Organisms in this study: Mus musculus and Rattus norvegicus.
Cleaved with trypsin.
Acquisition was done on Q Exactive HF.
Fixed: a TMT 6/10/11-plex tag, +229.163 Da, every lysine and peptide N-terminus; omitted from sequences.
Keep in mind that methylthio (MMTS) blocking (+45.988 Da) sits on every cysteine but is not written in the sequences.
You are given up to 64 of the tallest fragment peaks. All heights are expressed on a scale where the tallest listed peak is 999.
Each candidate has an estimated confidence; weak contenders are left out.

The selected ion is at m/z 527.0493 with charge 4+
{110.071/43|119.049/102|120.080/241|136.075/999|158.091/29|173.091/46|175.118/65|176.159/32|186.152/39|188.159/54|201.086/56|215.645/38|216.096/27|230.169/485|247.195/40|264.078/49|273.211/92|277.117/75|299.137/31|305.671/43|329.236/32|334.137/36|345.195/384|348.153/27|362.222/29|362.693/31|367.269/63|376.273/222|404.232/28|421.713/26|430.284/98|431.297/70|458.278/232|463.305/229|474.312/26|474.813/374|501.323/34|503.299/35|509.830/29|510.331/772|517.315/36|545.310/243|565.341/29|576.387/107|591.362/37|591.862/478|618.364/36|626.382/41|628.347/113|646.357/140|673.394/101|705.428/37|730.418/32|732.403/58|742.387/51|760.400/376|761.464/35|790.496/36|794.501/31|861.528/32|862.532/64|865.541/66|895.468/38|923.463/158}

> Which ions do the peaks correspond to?
y1 +K = 376.273 | y2^2 +K = 367.269 | y3^2 +Q = 431.297 | y4^2 +S = 474.813 | y5^2 +A = 510.331 | y6^2 +Y = 591.862 | y7^2 +Y = 673.394 | y8^2 +N = 730.418 | b1 +D = 345.195 | b2 +I = 458.278 | b3 +S = 545.310 | b4 +T = 646.357 | b5 +N = 760.400 | b6 +Y = 923.463 | y5-18^2 = 501.323 | b4-18 = 628.347 | b5-18 = 742.387 | a2 = 430.284 | a3 = 517.315 | a4 = 618.364 | a5 = 732.403 | a6 = 895.468 | int. TN = 216.096 | imm Y = 136.075 | intact tag = 230.169

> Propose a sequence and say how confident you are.
DISTNYYASQKK
ID confidence: confident, 99%

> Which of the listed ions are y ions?
y1, y2, y3, y4, y5, y6, y7 and y8.

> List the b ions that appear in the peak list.
b1, b2, b3, b4, b5 and b6.